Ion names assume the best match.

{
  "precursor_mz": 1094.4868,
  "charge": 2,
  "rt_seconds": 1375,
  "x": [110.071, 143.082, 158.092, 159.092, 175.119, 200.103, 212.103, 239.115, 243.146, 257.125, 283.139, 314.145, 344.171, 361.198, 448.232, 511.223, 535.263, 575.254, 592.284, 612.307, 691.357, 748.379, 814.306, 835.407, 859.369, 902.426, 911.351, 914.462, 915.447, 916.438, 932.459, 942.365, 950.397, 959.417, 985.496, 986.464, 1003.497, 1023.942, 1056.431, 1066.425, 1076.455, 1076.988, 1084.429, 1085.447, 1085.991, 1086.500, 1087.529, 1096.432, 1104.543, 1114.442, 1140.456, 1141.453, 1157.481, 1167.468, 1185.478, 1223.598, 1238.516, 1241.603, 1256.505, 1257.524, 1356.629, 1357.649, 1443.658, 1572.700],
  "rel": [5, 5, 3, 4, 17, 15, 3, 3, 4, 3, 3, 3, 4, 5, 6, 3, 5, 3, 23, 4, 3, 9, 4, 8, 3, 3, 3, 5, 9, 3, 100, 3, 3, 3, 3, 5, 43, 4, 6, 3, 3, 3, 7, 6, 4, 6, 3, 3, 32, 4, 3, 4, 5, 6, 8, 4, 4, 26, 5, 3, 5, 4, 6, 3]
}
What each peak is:
ion	m/z
y1 +R	175.119
y2 +W	361.198
y3 +S	448.232
y4 +S	535.263
y5 +G	592.284
y6 +V	691.357
y7 +G	748.379
y8 +S	835.407
y9 +P	932.459
y10 +A	1003.497
y11 +T	1104.543
y12 +H	1241.603
y13 +D	1356.629
y14 +S	1443.658
y15 +E	1572.700
y20++	959.417
b2 +AA	143.082
b3 +G	200.103
b13	1084.429
b14 +T	1185.478
b15 +A	1256.505
y1-NH3	158.092
y2-NH3	344.171
y5-NH3	575.254
y10-NH3	986.464
y12-H2O	1223.598
b8-H2O	511.223
b13-H2O	1066.425
b14-H2O	1167.468
a13	1056.431
a14	1157.481
internal HT	239.115
internal AGAG	257.125
Imm-H	110.071
Imm-W	159.092
Interpretation: AAGAGGSGSESDHTAPSGVGSSWR
ID confidence: secure
Competing matches: n/a
Modifications: none
Chemical formula: C88H134N30O36
Calculated monoisotopic mass: 2186.9577 Da
Intensity explained: 78%
Neutral mass: 2186.959 Da

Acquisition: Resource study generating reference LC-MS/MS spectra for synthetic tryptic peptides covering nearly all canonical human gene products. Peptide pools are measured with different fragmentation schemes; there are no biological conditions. The technique used to fragment the peptides was HCD. No biological sample was used; the peptides were synthesised.